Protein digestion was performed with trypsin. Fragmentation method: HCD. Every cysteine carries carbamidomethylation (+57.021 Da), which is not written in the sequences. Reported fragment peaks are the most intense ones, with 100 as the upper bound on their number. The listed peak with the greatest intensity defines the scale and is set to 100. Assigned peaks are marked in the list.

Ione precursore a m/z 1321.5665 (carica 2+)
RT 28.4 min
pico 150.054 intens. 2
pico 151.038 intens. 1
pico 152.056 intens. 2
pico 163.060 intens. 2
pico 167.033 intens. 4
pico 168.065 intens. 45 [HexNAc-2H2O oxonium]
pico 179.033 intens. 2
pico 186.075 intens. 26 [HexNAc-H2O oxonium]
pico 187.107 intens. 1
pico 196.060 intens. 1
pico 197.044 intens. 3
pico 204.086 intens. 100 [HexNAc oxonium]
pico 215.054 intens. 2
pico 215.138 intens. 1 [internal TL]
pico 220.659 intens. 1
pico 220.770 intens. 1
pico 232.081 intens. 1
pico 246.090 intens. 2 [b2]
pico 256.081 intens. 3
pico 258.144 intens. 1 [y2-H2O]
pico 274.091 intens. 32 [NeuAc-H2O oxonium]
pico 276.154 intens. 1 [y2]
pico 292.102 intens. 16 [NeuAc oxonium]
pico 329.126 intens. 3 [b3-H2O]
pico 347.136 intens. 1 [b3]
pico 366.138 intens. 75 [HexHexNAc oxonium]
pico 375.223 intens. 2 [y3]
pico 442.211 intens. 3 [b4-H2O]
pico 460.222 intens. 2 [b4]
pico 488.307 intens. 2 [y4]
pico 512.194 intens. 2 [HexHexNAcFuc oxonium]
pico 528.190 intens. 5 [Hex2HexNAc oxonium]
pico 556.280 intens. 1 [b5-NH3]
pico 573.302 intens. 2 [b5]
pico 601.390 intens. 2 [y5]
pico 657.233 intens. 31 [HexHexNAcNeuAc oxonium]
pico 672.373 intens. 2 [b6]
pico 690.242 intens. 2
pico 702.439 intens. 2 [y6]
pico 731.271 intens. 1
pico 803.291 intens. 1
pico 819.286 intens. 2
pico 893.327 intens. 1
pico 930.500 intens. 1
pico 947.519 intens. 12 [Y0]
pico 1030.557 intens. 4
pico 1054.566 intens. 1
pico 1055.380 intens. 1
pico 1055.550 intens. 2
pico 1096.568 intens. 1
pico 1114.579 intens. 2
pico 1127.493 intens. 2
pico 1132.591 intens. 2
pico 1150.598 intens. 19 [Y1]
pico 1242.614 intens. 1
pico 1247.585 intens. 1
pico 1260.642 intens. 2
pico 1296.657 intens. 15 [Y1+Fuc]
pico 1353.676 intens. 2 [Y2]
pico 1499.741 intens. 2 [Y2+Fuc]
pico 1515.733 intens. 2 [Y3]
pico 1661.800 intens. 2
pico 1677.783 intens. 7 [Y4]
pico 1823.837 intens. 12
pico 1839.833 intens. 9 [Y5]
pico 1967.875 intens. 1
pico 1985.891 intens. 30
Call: N(+1694.60)MTLLVEK, probability 90%
Modifications: an N-glycan of composition HexNAc3Hex4Fuc1NeuAc1 on N1
Calculated monoisotopic mass: 2641.1185 Da
Precursor mass error: -0.0 ppm
Bonds covered: 5 of 7
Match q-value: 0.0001
Precursor neutral mass: 2641.118 Da